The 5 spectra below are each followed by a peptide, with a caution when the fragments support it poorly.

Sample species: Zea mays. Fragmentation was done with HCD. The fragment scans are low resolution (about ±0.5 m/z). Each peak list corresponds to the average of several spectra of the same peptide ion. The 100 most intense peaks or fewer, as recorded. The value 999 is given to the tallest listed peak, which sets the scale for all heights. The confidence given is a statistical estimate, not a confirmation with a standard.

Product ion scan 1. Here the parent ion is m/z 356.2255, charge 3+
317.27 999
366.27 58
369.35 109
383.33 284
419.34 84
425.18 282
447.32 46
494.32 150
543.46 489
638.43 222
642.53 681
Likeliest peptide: SISHVIIGLK
Match confidence: high
Peak identities: 317.27 = y3 | 425.18 = b4 | 543.46 = y5 | 642.53 = y6

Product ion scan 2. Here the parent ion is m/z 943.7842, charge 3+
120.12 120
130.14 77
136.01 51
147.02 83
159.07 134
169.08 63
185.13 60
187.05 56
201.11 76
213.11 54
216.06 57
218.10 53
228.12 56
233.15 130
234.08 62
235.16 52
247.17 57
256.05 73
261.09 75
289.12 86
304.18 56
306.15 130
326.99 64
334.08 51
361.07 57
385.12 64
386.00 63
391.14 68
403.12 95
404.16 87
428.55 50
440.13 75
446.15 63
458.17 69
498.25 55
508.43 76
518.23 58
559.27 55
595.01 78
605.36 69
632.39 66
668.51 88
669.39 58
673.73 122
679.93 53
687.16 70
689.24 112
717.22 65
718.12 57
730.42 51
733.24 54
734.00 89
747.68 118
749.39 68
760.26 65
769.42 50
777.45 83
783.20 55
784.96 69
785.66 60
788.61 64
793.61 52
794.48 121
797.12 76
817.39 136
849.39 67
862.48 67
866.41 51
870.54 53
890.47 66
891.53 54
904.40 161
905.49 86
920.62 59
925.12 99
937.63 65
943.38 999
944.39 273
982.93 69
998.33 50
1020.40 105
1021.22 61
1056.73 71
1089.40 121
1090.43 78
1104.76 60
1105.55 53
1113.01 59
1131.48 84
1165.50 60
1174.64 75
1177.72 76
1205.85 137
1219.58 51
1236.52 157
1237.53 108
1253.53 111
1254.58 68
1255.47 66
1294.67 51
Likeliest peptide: TGPYGQ(+0.98)IFRPDNFVFGQSGAGNNWAK
Match confidence: low
Competing matches: TGPYGQIFRPDNFVFGQ(+0.98)SGAGNNWAK - low; TGPYGQIFRPDN(+0.98)FVFGQSGAGNNWAK - very low
Peak identities (best match): 120.12 = imm F | 136.01 = imm Y | 147.02 = y1 | 218.10 = y2 | 228.12 = a3 | 256.05 = b3 | 404.16 = y3 | 518.23 = y4 | 632.39 = y5 | 668.51 = y13²⁺ | 689.24 = y6 | 760.26 = y7 | 817.39 = y8 | 904.40 = y9 | 905.49 = y9 M+1 | 982.93 = y18²⁺ | 1056.73 = y19²⁺ | 1089.40 = y11 | 1090.43 = y11 M+1 | 1113.01 = y20²⁺ | 1177.72 = y21²⁺ | 1236.52 = y12 | 1237.53 = y12 M+1

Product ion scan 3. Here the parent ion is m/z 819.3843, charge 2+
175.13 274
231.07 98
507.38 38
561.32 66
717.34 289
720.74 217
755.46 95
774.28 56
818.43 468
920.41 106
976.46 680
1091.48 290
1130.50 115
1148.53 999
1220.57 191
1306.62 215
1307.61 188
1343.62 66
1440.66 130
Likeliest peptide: TN(+0.98)DSAGDGTTTASVLAR
Match confidence: high
Peak identities: 175.13 = y1 | 717.34 = y7 | 976.46 = y10 | 1091.48 = y11 | 1130.50 = y12-H2O | 1148.53 = y12 | 1306.62 = y14 | 1307.61 = y14 M+1

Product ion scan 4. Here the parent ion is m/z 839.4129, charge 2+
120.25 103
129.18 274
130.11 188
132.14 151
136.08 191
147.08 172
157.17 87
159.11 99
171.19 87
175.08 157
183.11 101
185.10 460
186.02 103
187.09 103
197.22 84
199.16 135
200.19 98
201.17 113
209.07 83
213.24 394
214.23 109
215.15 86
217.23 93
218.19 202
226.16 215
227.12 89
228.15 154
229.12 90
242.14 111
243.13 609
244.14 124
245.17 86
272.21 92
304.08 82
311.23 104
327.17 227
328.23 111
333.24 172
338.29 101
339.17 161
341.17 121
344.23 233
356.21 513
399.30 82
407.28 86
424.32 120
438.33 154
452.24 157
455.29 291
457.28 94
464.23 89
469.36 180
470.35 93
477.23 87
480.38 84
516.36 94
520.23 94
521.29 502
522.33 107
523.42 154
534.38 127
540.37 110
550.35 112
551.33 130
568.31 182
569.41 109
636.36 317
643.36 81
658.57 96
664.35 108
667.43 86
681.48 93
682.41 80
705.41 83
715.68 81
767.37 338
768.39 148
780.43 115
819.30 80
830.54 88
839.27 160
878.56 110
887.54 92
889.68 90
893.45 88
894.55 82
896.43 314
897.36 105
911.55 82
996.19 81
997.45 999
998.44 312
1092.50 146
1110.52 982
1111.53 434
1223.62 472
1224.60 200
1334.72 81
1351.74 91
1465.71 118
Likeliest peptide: VLNQLLTEMDGMN(+0.98)AK
Match confidence: very high
Peak identities: 129.18 = y1-H2O | 147.08 = y1 | 185.10 = a2 | 201.17 = y2-NH3 | 213.24 = b2 | 218.19 = y2 | 327.17 = b3 | 333.24 = y3 | 438.33 = b4-NH3 | 455.29 = b4 | 464.23 = y4 | 521.29 = y5 | 522.33 = y5 M+1 | 540.37 = a5 | 550.35 = b5-H2O | 551.33 = b5-NH3 | 568.31 = b5 | 636.36 = y6 | 681.48 = b6 | 767.37 = y7 | 768.39 = y7 M+1 | 830.54 = parent-H2O²⁺ | 896.43 = y8 | 897.36 = y8 M+1 | 911.55 = b8 | 997.45 = y9 | 998.44 = y9 M+1 | 1092.50 = y10-H2O | 1110.52 = y10 | 1111.53 = y10 M+1 | 1223.62 = y11 | 1224.60 = y11 M+1 | 1351.74 = y12 | 1465.71 = y13

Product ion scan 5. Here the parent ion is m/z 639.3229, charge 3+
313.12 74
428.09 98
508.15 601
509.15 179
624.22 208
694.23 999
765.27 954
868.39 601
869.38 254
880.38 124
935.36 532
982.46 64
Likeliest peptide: SADGNKPVVIGLAADSGC(+57.02)GK
Match confidence: high
Peak identities: 313.12 = b4-H2O | 428.09 = b5-NH3 | 508.15 = y5 | 509.15 = y5 M+1 | 624.22 = y13²⁺ | 694.23 = y7 | 765.27 = y8 | 868.39 = b9 | 869.38 = b9 M+1 | 935.36 = y10